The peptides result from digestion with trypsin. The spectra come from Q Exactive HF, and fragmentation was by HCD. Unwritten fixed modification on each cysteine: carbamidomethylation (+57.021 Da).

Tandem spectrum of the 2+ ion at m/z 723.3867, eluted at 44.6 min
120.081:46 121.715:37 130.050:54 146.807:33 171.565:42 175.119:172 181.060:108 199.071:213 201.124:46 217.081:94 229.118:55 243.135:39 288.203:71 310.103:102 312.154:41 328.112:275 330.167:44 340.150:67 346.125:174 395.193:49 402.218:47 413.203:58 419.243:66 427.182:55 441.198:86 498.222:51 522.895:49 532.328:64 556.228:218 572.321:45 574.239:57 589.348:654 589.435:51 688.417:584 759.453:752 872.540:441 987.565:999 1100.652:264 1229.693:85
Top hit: ESEIDLAVGLMLR (secure)
PTMs: none
Molecular formula: C62H108N16O21S
Bond coverage: 11 of 12
Observed mass: 1444.759 Da
Residues whose order the peaks leave open: E1-S2
Peak annotations:
175.119  y(1)
199.071  b(2)-H2O
201.124  int(ID-CO)
217.081  b(2)
229.118  int(ID)
243.135  int(EI)
288.203  y(2)
312.154  int(SEI-H2O)
328.112  b(3)-H2O
330.167  int(SEI)
346.125  b(3)
402.218  y(3)-NH3
419.243  y(3)
441.198  b(4)-H2O
532.328  y(4)
556.228  b(5)-H2O
572.321  y(5)-NH3
574.239  b(5)
589.348  y(5)
688.417  y(6)
759.453  y(7)
872.540  y(8)
987.565  y(9)
1100.652  y(10)
1229.693  y(11)